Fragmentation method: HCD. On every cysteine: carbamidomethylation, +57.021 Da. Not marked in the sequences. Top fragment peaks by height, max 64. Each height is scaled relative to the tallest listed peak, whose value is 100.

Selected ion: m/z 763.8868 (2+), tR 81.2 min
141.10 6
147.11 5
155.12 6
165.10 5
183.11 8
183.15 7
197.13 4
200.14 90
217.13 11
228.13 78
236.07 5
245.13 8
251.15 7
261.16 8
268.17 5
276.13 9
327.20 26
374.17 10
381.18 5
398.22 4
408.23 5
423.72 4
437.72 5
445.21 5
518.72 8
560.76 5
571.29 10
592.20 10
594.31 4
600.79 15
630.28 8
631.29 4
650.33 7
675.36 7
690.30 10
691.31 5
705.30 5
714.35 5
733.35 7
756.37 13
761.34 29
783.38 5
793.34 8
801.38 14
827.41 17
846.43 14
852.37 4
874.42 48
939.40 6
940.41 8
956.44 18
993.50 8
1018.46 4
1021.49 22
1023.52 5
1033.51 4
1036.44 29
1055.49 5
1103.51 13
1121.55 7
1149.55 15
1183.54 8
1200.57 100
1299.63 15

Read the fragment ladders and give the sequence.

The neutral mass calculated from the precursor m/z 763.8868 and charge 2+ is 1525.759 Da.

y series, read from the C-terminus, beginning at water plus a proton (19.018):
y1 147.11: +128.09 = K
y2 261.16: +114.05 = N
y3 408.23: +147.07 = F
y4 571.29: +163.06 = Y
y6 756.37: +185.08 = maybe A + N, or G + Q; order not shown
y7 827.41: +71.04 = A
y8 956.44: +129.03 = E
y9 1103.51: +147.07 = F
y10 1200.57: +97.06 = P
y11 1299.63: +99.06 = V
Remainder from the last y ion to MH+: 227.14 = maybe A + R, or L/I + N, or Q + V; order not shown

b ladder, read from the N-terminal end, beginning with a proton (1.007):
b2 228.13: +227.12 = maybe A + R, or L/I + N, or Q + V; order not shown
b3 327.20: +99.07 = V

Result: [227.12]VPFEA[185.08]YFNK, incomplete where a mass is shown.

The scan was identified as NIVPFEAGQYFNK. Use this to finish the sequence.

NI weighs 227.127, for the gap of 227.12.
GQ weighs 185.080, for the gap of 185.08.
Its calculated mass is 1525.757 Da, and the precursor gives 1525.759.

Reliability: very strong
Annotated peaks: 147.11: y1 | 197.13: int VP | 200.14: a2 | 217.13: int PF-CO | 228.13: b2 | 245.13: int PF | 261.16: y2 | 327.20: b3 | 374.17: int PFE | 408.23: y3 | 445.21: int PFEA | 571.29: y4 | 600.79: y10^2+ | 650.33: y11^2+ | 756.37: y6 | 827.41: y7 | 956.44: y8 | 1103.51: y9 | 1183.54: y10-NH3 | 1200.57: y10 | 1299.63: y11